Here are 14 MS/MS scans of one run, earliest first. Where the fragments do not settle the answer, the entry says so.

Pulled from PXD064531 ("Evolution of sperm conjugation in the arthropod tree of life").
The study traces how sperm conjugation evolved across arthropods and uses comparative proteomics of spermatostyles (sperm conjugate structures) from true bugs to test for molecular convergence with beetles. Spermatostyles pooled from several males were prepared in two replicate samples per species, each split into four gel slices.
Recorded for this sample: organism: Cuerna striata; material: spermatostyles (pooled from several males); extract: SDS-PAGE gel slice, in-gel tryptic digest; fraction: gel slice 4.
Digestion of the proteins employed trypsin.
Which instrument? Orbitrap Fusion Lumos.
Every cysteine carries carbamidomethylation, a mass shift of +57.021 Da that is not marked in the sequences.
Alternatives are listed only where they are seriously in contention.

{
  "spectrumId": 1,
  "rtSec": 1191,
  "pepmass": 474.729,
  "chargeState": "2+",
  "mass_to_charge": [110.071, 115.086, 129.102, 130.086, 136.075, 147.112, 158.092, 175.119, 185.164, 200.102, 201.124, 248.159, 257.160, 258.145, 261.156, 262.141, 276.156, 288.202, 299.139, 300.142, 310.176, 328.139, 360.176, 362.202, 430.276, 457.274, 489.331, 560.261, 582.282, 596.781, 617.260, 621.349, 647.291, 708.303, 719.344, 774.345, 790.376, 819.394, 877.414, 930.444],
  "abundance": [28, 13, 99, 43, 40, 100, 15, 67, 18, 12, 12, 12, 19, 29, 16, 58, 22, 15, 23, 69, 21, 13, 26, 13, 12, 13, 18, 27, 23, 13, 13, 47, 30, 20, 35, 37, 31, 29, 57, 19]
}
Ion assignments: 147.112 -> y1 +K | 582.282 -> y6 | 719.344 -> y7 +H | 360.176 -> y7++ | 790.376 -> y8 +A | 877.414 -> y9 +S | 617.260 -> b6 | 129.102 -> y1-H2O | 130.086 -> y1-NH3 | 201.124 -> y2-NH3 | 257.160 -> y3-H2O | 258.145 -> y3-NH3 | 110.071 -> immonium H
Interpretation: ASAHLDGGAK with a sodium ion in place of a proton (+21.982 Da); the site is not settled
Certainty: 90%

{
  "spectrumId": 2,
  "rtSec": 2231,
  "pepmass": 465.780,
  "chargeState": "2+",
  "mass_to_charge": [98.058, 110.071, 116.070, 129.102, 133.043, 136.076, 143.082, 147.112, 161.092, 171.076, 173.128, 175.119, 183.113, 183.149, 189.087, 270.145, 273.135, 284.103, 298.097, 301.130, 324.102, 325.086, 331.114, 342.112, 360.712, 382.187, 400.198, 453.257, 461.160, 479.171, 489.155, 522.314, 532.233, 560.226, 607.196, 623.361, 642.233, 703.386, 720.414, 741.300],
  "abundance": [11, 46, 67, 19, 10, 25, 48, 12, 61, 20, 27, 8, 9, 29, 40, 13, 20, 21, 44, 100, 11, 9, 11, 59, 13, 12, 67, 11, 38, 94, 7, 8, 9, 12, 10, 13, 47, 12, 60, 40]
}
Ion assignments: 175.119 -> y1 +R | 522.314 -> y4 +LHP | 623.361 -> y5 +T | 720.414 -> y6 +P | 360.712 -> y6++ | 703.386 -> y6-NH3 | 183.149 -> a2 | 110.071 -> immonium H
Interpretation: PIPTLHPR
Certainty: 80%

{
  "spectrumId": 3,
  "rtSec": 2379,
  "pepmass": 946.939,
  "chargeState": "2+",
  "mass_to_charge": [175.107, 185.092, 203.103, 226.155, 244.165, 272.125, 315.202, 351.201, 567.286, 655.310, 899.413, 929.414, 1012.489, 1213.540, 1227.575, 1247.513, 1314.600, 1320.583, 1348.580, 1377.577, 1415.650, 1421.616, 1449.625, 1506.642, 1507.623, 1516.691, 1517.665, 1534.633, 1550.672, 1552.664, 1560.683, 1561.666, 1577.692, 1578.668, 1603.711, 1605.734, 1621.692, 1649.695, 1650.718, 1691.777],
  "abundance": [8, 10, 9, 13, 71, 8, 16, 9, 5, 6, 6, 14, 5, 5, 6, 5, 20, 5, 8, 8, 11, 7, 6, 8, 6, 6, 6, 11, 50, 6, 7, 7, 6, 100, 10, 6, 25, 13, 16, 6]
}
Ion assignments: 244.165 -> y2 +PK | 315.202 -> y3 +A | 567.286 -> y5 +TE(+21.98) | 899.413 -> y9 | 1012.489 -> y10 +L | 1227.575 -> y12 +NT | 1314.600 -> y13 +S | 1415.650 -> y14 +T | 1516.691 -> y15 +T | 1603.711 -> y16 +S | 203.103 -> b2 +TT | 1578.668 -> b16 | 1649.695 -> b17 +A | 226.155 -> y2-H2O | 185.092 -> b2-H2O | 272.125 -> b3-H2O | 1560.683 -> b16-H2O | 1561.666 -> b16-NH3 | 175.107 -> a2 | 1550.672 -> a16
Interpretation: TTSSTTSNTLSTGSTEAPK and a sodium ion in place of a proton (+21.982 Da), position not fixed by the fragments
Certainty: 90%

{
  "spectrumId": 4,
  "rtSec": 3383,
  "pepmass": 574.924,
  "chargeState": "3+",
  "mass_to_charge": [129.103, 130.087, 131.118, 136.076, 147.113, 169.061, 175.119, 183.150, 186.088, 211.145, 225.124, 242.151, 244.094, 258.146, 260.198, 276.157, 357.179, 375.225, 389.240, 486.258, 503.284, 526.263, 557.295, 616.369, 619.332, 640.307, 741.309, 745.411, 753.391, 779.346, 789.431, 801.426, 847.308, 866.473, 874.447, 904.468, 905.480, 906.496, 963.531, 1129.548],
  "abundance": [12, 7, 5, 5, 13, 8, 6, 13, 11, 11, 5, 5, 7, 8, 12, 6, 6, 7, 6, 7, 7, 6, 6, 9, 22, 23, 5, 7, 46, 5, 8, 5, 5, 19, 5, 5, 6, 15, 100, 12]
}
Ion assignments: 147.113 -> y1 +K | 260.198 -> y2 +L | 375.225 -> y3 +D | 503.284 -> y4 +Q | 616.369 -> y5 +L | 745.411 -> y6 +E | 874.447 -> y7 +E | 847.308 -> b8 | 129.103 -> y1-H2O | 130.087 -> y1-NH3 | 486.258 -> y4-NH3
Interpretation: GMMHSSSEEELQDLK at M+2
Certainty: 99%

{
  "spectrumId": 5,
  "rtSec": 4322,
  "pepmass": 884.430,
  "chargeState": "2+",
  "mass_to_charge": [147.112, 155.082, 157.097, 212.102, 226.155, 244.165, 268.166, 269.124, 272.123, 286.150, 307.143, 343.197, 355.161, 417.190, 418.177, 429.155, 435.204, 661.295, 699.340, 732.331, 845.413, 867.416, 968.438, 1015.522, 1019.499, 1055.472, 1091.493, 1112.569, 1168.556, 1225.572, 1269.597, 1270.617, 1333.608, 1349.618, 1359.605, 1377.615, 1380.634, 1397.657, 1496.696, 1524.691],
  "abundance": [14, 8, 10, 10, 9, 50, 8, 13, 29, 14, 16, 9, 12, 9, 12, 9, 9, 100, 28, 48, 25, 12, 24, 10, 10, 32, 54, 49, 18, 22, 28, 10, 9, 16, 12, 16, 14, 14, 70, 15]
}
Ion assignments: 147.112 -> y1 +K | 244.165 -> y2 +P | 968.438 -> y9 | 1055.472 -> y10 +S | 1168.556 -> y11 +L | 1269.597 -> y12 +T | 1397.657 -> y13 +Q | 699.340 -> y13++ | 157.097 -> b2 +GV | 272.123 -> b3 +D | 1091.493 -> b11 | 1377.615 -> b14 +GQT | 1524.691 -> b15 +F | 226.155 -> y2-H2O | 1380.634 -> y13-NH3 | 1359.605 -> b14-H2O | 1349.618 -> a14 | 1496.696 -> a15 | 155.082 -> PG internal | 343.197 -> QTL internal
Interpretation: GVDVQTLSPGDGQTFPK and a sodium ion in place of a proton (+21.982 Da), position not fixed by the fragments
Certainty: 90%

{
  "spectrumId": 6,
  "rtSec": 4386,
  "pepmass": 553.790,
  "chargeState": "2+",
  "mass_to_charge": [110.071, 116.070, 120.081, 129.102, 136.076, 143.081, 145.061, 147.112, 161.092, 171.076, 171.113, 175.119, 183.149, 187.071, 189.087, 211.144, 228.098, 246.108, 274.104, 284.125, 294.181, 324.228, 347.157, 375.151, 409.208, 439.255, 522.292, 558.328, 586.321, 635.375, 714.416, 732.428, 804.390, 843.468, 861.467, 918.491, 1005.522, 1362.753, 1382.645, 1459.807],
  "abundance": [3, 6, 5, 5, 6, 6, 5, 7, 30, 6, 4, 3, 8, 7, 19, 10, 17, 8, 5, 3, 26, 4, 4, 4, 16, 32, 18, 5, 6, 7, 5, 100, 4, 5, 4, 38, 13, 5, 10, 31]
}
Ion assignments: 147.112 -> y1 +K | 294.181 -> y2 +F | 409.208 -> y3 +D | 522.292 -> y4 +L | 635.375 -> y5 +L | 732.428 -> y6 +P | 861.467 -> y7 +E | 918.491 -> y8 +G | 1005.522 -> y9 +S | 189.087 -> b2 +TS | 246.108 -> b3 +G | 375.151 -> b4 +E | 129.102 -> y1-H2O | 714.416 -> y6-H2O | 843.468 -> y7-H2O | 171.076 -> b2-H2O | 228.098 -> b3-H2O | 161.092 -> a2 | 347.157 -> a4 | 145.061 -> SG internal | 183.149 -> PL-CO internal | 187.071 -> GE internal | 211.144 -> PL internal | 274.104 -> SGE internal | 284.125 -> GEP internal | 324.228 -> PLL internal | 439.255 -> PLLD internal | 586.321 -> PLLDF internal | 120.081 -> immonium F
Interpretation: TSGEPLLDFK
Certainty: 99%

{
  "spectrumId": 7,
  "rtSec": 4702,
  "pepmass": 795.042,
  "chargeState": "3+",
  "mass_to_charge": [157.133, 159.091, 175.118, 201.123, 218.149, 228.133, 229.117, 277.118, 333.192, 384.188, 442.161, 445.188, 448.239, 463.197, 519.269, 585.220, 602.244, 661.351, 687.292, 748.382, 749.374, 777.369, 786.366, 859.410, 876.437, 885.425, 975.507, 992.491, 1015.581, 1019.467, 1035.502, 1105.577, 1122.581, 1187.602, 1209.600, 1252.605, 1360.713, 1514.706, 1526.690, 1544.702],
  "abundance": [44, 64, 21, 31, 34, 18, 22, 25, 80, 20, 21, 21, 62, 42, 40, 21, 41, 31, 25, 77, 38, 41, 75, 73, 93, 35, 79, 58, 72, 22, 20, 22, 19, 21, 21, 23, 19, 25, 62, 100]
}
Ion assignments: 218.149 -> y2 +AK | 448.239 -> y4 +TE | 661.351 -> y6 +NV | 748.382 -> y7 +S | 876.437 -> y8 +Q | 975.507 -> y9 +V | 1122.581 -> y10 +F | 1209.600 -> y11 +S | 687.292 -> b7 | 786.366 -> b8 +V | 885.425 -> b9 +V | 201.123 -> y2-NH3 | 859.410 -> y8-NH3 | 157.133 -> a2 | 228.133 -> VQ internal | 229.117 -> IN(+0.98) internal
Interpretation: AIN(+0.98)GESNVVECSFVQSNVTEAK
Certainty: 80%
Other possibilities: AINGESN(+0.98)VVECSFVQSNVTEAK [15%]

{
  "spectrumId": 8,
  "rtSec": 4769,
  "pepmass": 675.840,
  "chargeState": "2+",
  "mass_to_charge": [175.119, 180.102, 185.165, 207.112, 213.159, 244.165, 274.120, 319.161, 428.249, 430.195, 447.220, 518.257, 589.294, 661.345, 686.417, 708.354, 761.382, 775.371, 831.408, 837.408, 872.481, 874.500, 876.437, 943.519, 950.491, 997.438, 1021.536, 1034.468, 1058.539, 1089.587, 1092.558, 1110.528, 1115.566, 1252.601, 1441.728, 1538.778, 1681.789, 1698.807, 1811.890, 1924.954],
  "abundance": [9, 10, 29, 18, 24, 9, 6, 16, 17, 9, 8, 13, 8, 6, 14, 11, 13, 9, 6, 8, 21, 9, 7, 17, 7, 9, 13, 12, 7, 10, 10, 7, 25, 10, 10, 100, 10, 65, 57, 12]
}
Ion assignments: 175.119 -> y1 +R | 686.417 -> y6 | 872.481 -> y8 +GE | 943.519 -> y9 +A | 1058.539 -> y10 +D | 1115.566 -> y11 +G | 274.120 -> b3-H2O | 207.112 -> a2
Interpretation: SFGDAGEGLVELR at M+1
Certainty: 99%

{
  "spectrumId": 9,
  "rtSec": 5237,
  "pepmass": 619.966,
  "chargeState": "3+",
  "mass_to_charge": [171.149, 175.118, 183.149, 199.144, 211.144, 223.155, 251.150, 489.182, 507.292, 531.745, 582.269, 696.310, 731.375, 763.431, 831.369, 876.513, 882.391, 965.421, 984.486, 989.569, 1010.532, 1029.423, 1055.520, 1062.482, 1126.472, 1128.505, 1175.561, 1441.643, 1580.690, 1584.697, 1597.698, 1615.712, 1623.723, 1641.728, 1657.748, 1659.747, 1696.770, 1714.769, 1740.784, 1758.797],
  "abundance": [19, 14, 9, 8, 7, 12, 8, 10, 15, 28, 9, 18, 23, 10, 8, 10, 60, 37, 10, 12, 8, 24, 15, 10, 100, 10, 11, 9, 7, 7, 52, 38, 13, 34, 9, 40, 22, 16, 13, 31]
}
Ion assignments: no assignments
Interpretation: no reliable match

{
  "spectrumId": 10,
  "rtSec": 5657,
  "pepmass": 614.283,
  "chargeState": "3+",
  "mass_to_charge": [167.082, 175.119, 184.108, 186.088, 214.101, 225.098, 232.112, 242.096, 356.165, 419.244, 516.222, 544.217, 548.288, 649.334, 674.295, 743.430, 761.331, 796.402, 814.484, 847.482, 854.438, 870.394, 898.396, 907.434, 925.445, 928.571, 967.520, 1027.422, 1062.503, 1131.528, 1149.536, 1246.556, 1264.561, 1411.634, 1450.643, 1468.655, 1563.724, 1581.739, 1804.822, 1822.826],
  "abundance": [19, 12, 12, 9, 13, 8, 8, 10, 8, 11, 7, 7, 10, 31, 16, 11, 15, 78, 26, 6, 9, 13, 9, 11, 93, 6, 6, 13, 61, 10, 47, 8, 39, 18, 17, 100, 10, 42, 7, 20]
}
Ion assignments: 175.119 -> y1 +R | 419.244 -> y3 +LM | 548.288 -> y4 +E | 649.334 -> y5 +T | 796.402 -> y6 +F | 925.445 -> y7 +E | 1062.503 -> y8 +H | 1149.536 -> y9 +S | 1264.561 -> y10 +D | 1411.634 -> y11 +F | 1468.655 -> y12 +G | 1581.739 -> y13 +L | 907.434 -> y7-H2O | 1131.528 -> y9-H2O | 1246.556 -> y10-H2O | 1450.643 -> y12-H2O | 1563.724 -> y13-H2O | 242.096 -> b2-H2O | 356.165 -> b3-NH3 | 674.295 -> b6-H2O | 761.331 -> b7-H2O | 898.396 -> b8-H2O | 1027.422 -> b9-H2O | 232.112 -> a2 | 225.098 -> SH internal
Interpretation: QMLGFDSHEFTELMR
Certainty: 99%

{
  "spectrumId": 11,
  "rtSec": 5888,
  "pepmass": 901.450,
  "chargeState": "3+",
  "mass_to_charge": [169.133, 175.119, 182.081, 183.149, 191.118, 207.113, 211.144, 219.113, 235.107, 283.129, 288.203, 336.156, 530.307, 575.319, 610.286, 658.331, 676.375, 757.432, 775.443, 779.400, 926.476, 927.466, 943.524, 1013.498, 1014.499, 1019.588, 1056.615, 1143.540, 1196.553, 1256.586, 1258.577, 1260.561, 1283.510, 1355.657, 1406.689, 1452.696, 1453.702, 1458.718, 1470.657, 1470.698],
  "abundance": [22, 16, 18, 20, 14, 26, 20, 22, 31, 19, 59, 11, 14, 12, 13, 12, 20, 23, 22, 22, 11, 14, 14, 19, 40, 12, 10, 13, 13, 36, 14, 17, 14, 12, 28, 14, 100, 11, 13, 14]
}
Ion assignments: 182.081 -> y1 +Y | 283.129 -> y2 +T | 676.375 -> b6 | 775.443 -> b7 +V | 943.524 -> b9 +PA | 1056.615 -> b10 +I | 1458.718 -> b14 | 336.156 -> y3-H2O | 757.432 -> b7-H2O
Interpretation: INPLHTVPAIDDDGYTLGGSQAIATY
Certainty: 90%

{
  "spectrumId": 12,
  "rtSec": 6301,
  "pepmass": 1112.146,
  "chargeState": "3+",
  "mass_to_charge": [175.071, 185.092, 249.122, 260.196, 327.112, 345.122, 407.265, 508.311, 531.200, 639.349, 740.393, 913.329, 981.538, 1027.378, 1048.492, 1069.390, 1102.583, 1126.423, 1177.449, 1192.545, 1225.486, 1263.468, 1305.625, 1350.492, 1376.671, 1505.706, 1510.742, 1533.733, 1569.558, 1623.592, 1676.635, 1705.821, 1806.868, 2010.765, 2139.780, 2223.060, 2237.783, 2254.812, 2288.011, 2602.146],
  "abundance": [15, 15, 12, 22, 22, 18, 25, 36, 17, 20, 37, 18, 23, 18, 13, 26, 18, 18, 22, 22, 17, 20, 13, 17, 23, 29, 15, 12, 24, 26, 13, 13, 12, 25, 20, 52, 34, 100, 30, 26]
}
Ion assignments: 260.196 -> y2 +IK | 407.265 -> y3 +F | 508.311 -> y4 +T | 639.349 -> y5 +M | 740.393 -> y6 +T | 981.538 -> y8 +LQ | 1069.390 -> b8 | 1126.423 -> b9 +G | 1263.468 -> b10 +H | 1350.492 -> b11 +S | 913.329 -> b15++ | 2010.765 -> b17 +AN | 2139.780 -> b18 +E | 2254.812 -> b19 +D | 1177.449 -> b20++ +V | 2237.783 -> b19-NH3 | 1225.486 -> b21-NH3++ | 175.071 -> SS internal | 185.092 -> SP internal | 249.122 -> TF internal | 327.112 -> PSC-H2O internal | 345.122 -> PSC internal | 531.200 -> PSCW internal
Interpretation: DSPSCWWQGHSSCVEANEDVLQTMTFIK with a sodium ion in place of a proton (+21.982 Da) (unlocalised)
Certainty: 90%

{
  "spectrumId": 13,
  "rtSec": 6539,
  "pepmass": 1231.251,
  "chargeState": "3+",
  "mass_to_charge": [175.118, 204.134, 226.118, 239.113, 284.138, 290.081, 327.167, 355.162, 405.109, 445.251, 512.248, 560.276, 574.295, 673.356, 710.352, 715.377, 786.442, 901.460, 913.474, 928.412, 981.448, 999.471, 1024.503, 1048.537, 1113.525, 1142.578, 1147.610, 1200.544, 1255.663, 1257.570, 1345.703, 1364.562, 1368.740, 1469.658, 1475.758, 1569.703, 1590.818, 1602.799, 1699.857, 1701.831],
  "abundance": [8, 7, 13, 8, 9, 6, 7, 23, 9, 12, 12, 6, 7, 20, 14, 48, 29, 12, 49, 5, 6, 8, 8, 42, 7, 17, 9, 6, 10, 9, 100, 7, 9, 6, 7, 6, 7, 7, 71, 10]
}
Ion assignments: 204.134 -> y2 +GK | 715.377 -> y6 | 913.474 -> y8 +PT | 1142.578 -> y10 +TQ | 1255.663 -> y11 +I | 1368.740 -> y12 +I | 239.113 -> b2 +HT | 710.352 -> b7 | 999.471 -> b10 +SMA | 1113.525 -> b11 +N | 1200.544 -> b12 +S | 1257.570 -> b13 +G | 1569.703 -> b16 +PNT | 1024.503 -> y9-NH3 | 981.448 -> b10-H2O | 226.118 -> APG internal | 327.167 -> TQP internal | 512.248 -> PWLD internal
Interpretation: HTAPGFVSMANSGPNTN(+0.98)GCQFFIITQPTPWLDGK
Certainty: 75%
Other possibilities: HTAPGFVSMANSGPN(+0.98)TNGCQFFIITQPTPWLDGK [5%]; HTAPGFVSMANSGPNTNGCQ(+0.98)FFIITQPTPWLDGK [5%]

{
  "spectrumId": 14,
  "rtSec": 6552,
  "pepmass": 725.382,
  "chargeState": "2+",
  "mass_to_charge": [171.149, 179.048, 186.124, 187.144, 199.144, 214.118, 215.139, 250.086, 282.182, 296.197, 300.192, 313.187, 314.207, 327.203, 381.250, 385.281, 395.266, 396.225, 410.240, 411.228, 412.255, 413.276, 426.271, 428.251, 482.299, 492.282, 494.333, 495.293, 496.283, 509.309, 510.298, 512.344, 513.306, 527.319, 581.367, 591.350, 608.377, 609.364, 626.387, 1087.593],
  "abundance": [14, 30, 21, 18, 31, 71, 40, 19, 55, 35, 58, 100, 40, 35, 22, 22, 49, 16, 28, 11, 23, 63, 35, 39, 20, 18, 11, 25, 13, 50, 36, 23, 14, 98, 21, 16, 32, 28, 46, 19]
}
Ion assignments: 179.048 -> y1 +C | 250.086 -> y2 +A | 186.124 -> b2 +KG | 1087.593 -> b10
Interpretation: KGSIWPLTFGLAC
Certainty: 45%